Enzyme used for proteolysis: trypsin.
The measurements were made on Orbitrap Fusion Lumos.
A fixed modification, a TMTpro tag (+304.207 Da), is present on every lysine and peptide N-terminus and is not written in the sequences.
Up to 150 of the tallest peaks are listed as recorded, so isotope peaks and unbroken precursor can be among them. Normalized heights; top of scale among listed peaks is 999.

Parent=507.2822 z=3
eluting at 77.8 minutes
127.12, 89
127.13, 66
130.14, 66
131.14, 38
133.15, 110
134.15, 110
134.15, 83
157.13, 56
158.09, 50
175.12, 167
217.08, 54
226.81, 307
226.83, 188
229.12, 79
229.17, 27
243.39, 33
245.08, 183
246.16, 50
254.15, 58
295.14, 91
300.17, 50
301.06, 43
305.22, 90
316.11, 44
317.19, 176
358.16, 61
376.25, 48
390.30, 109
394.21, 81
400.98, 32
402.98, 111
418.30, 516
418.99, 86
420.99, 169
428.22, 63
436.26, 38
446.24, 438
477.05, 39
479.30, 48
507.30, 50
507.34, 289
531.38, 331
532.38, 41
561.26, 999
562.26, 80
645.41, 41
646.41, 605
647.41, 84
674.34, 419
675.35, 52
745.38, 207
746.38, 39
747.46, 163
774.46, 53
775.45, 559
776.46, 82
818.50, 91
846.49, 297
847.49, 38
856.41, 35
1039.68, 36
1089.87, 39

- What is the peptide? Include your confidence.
  LIDEAIDEAAR (prob. 99%)

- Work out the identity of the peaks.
  y5+ = 561.26 | b3+ = 646.41 | b4+ = 775.45 | b1+ = 418.30 | y4+ = 446.24 | y6+ = 674.34 | b2+ = 531.38 | b5+ = 846.49 | y7+ = 745.38 | internal DE = 245.08 | y3+ = 317.19 | y1+ = 175.12 | a4+ = 747.46 | reporter ion = 133.15 | reporter ion = 134.15 | a1+ = 390.30 | a5+ = 818.50 | whole tag = 305.22 | reporter ion = 127.12 | b3+ isotope = 647.41 | reporter ion = 134.15 | b4+ isotope = 776.46 | y5+ isotope = 562.26 | internal ID = 229.12 | reporter ion = 127.13 | reporter ion = 130.14 | y4-H2O+ = 428.22 | internal IDE = 358.16 | internal DE-CO = 217.08 | y6+ isotope = 675.35 | y2+ = 246.16 | y1-NH3+ = 158.09 | y3-NH3+ = 300.17 | internal DEA = 316.11 | b2+ isotope = 532.38 | y7+ isotope = 746.38 | reporter ion = 131.14 | b5+ isotope = 847.49 | y8-H2O+ = 856.41

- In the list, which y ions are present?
  y1, y2, y3, y4, y5, y6 and y7.

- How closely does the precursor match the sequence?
  m/z calculated: 507.2811. Resulting error: +2.2 ppm.

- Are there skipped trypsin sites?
  None.

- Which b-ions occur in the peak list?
  b1, b2, b3, b4 and b5.